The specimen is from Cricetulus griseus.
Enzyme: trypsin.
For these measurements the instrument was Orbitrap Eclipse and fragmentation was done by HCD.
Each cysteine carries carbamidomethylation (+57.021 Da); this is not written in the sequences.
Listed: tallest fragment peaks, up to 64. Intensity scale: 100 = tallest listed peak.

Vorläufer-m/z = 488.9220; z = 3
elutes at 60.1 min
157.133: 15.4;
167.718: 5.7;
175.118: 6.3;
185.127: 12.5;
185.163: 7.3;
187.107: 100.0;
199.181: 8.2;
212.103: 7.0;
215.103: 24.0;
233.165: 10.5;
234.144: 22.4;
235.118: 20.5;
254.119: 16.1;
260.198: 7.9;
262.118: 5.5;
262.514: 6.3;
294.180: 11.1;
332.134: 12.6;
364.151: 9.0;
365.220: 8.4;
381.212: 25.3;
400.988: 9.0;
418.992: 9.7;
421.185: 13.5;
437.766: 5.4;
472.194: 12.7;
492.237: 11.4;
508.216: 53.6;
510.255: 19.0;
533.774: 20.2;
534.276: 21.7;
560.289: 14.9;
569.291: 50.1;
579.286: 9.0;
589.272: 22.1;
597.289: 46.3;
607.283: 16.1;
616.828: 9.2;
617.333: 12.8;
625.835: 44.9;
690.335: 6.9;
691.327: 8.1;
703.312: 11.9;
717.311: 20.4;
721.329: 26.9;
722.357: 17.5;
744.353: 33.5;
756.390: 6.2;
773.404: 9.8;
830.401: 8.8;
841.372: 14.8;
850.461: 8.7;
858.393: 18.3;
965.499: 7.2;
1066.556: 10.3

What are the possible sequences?
DVIATDKEEVAFK (secure, 99%)

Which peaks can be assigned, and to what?
mz,ion
187.107,a2
569.291,y10++
597.289,b6-H2O
625.835,y11++
381.212,b4-H2O
215.103,b2
534.276,y9++ isotope
533.774,y9++
157.133,internal-IA-CO
560.289,y10-H2O++
617.333,y11-NH3++
185.127,internal-IA
492.237,b9-H2O++
294.180,y2
1066.556,y9
616.828,y11-H2O++
850.461,y7
365.220,y3
965.499,y8
Probable co-eluting peptide: HPDASVNFSEFSK, charge 3, m/z 488.90; its peaks: y2 234.144, b2 235.118, b4 421.185, b5 508.216, y4 510.255, b6 607.283, b7 721.329, y6 744.353, y7 858.393